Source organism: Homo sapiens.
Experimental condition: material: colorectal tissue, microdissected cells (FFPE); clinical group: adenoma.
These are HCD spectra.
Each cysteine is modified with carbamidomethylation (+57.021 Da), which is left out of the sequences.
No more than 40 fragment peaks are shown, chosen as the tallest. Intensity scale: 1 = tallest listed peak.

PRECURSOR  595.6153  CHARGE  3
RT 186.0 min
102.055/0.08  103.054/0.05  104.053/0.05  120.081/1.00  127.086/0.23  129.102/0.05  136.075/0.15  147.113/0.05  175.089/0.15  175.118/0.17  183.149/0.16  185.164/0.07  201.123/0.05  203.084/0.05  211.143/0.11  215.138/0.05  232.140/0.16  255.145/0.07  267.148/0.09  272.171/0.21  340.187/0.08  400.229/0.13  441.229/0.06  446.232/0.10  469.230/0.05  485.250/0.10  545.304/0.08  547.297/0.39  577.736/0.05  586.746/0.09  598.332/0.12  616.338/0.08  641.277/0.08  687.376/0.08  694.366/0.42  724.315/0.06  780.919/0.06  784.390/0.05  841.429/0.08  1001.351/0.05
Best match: AMPLEEGDTFFFQPR (prob. 99%)
Formula: C82H117N19O24S
Calculated mass: 1783.8240 Da
Mass error: +0.1 ppm
Share of listed intensity explained: 63%
Bonds covered: 7 of 14
Species: Homo sapiens
Order not shown by the fragments: A1-M2, P3-T9
Labelled peaks:
102.055: immonium E
104.053: immonium M
120.081: immonium F
175.089: a2
175.118: y1
183.149: internal-PL-CO
203.084: b2
211.143: internal-PL
255.145: y2-NH3
272.171: y2
340.187: internal-PLE
400.229: y3
469.230: internal-PLEE
547.297: y4
641.277: internal-PLEEGD
694.366: y5
841.429: y6